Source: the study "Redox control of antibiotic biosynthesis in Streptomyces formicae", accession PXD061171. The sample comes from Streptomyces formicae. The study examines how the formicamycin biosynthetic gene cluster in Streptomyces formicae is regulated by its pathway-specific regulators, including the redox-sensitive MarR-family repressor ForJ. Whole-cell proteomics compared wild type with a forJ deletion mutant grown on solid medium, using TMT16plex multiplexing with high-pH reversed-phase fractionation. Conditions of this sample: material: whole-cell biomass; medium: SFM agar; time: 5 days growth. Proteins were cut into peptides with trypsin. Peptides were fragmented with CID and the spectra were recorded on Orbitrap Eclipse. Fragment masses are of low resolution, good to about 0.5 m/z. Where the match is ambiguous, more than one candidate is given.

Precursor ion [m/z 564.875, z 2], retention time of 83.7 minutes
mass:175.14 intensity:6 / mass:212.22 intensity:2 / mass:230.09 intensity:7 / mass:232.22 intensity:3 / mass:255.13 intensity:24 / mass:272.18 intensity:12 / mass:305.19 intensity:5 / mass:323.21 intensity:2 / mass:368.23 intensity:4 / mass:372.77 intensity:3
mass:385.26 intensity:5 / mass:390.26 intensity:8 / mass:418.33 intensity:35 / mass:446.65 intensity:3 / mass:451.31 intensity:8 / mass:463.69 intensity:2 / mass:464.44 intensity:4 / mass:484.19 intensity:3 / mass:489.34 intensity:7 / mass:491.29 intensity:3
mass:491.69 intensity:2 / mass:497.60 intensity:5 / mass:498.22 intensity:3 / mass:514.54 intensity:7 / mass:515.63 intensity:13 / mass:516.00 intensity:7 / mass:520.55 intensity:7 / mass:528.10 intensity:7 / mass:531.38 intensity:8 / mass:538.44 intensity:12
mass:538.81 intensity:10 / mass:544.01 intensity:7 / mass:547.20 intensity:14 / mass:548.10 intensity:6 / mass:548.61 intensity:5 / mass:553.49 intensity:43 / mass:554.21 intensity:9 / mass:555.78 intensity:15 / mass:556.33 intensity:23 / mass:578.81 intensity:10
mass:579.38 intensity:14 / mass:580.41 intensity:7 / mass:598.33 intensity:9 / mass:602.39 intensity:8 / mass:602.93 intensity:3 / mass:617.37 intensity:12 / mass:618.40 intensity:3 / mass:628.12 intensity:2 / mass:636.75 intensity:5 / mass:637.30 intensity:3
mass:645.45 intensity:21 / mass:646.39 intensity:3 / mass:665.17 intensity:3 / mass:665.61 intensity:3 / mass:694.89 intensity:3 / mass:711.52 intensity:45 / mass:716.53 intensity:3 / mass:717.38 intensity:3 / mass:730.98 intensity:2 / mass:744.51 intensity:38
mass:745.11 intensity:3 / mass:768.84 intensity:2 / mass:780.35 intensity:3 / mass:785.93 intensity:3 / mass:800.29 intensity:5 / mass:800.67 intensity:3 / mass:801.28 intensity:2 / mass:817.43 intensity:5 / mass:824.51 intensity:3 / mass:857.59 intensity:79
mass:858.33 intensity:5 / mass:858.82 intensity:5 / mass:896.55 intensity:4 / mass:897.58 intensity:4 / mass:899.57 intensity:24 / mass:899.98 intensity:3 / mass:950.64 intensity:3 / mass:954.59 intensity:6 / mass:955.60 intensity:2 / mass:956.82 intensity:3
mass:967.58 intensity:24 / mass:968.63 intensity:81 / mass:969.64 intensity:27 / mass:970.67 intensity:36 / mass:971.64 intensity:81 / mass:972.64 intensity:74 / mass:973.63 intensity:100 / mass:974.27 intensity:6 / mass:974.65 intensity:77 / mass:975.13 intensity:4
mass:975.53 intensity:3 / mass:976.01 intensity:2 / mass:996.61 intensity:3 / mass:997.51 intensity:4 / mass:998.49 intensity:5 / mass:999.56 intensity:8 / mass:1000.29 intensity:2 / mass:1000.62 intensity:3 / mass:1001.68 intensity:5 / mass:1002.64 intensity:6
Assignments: 175.14 (y1) | 272.18 (y2) | 385.26 (y3) | 598.33 (y5) | 711.52 (y6) | 418.33 (b1) | 531.38 (b2) | 645.45 (b3) | 744.51 (b4) | 857.59 (b5) | 954.59 (b6) | 255.13 (y2-NH3) | 368.23 (y3-NH3) | 390.26 (a1) | 617.37 (a3) | 555.78 (parent-H2O++) | 646.39 (b3 isotope) | 955.60 (b6 isotope)
Leading candidate: [TMTpro]-ILNVLPR
ID confidence: 0.99
Elemental formula: C46[13C]7H94N12[15N]2O12; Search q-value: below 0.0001; From protein: Zn-dependent protease with chaperone function (KY5_2704, A0A291Q7X8); Location: 255-261; Species: Streptomyces formicae; Observed mass: 1127.735 Da; Stretches of unproven order: none